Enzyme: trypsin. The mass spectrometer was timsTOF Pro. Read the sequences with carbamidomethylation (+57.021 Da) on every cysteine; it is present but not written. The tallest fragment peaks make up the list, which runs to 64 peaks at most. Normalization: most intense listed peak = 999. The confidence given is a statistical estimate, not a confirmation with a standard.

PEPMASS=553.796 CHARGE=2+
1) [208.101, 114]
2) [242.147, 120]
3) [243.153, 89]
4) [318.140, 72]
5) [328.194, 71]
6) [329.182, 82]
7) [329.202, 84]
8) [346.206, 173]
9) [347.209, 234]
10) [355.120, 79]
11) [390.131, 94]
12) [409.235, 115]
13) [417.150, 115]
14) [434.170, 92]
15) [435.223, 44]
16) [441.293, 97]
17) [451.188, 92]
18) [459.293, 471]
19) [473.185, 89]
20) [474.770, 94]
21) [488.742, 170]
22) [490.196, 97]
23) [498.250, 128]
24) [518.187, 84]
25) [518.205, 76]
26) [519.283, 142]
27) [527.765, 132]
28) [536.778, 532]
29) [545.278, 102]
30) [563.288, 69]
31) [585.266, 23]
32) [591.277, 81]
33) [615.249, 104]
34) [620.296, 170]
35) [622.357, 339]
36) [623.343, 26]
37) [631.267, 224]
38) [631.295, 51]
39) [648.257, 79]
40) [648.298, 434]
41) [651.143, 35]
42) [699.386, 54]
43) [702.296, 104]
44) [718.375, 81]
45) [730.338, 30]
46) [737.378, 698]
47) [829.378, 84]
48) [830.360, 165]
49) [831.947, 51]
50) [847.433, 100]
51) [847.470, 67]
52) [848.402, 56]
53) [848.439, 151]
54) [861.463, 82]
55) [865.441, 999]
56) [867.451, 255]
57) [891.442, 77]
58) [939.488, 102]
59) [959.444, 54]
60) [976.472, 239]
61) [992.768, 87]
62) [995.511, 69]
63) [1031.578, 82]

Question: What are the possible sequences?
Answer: LQQDYLQAK, firm, 99%

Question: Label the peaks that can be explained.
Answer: b2 (242.147), y3-NH3 (329.182), y3 (346.206), y4 (459.293), y8-NH3^2 (488.742), prec-NH3^2 (545.278), y5 (622.357), b5-NH3 (631.267), b5 (648.298), y6 (737.378), y7-H2O (847.433), y7-NH3 (848.402), y7 (865.441), y8-NH3 (976.472)

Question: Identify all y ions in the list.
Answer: y3, y4, y5, y6 and y7.

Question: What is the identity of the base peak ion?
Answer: Ion: y7. m/z: 865.441. Corresponds to the last 7 residues (QDYLQAK), charge 1+.

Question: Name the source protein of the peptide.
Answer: Membrane fusion protein, cobalt-zinc-cadmium efflux system (SAMN05444388_1254, A0A1M6Y228), residues 126 to 134.